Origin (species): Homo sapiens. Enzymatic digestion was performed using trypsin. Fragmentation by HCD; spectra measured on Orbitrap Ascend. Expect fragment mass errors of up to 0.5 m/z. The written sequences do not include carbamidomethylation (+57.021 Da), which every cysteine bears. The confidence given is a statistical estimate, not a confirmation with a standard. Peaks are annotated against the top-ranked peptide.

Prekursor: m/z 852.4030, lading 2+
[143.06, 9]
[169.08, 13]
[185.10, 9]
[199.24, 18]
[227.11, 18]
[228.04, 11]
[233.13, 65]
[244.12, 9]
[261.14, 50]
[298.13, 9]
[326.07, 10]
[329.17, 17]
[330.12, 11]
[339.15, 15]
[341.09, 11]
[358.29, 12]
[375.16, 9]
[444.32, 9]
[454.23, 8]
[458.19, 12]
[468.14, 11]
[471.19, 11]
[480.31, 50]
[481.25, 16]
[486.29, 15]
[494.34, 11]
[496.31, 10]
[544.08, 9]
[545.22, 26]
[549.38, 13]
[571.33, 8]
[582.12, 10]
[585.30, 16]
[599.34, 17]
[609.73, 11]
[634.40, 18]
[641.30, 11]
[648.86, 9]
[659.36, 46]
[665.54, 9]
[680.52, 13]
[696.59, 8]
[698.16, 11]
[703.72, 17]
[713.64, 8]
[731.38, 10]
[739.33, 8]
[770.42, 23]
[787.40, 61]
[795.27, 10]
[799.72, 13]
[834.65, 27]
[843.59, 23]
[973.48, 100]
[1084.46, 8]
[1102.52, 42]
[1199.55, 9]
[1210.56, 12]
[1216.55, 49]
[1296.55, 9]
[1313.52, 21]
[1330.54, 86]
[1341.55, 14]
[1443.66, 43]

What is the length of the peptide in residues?
14 amino acid residues.

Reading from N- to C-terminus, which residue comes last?
The residue is arginine (R).

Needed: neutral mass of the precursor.
1702.791 Da, the result of (m/z minus 1.00728) times 2.

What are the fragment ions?
- 973.48: y8+
- 1330.54: y11+
- 233.13: a2+
- 787.40: y7+
- 261.14: b2+
- 1216.55: y10+
- 659.36: y6+
- 1443.66: y12+
- 1102.52: y9+
- 545.22: y5+
- 843.59: p-H2O++
- 1313.52: y11-NH3+
- 329.17: y3+
- 585.30: b5-NH3+
- 458.19: y4+
- 641.30: y6-H2O+
- 471.19: b4-NH3+
- 731.38: b6+
- 1199.55: y10-NH3+
- 185.10: y1+
- 1084.46: y9-H2O+

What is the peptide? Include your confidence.
IFINNEWQNSESGR[Label:13C(6)15N(4)] (99%)

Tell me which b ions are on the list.
b2 and b6.

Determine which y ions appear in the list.
y1, y3, y4, y5, y6, y7, y8, y9, y10, y11 and y12.

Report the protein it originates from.
Retinal dehydrogenase 2 (ALDH1A2, O94788), residues 40 to 53.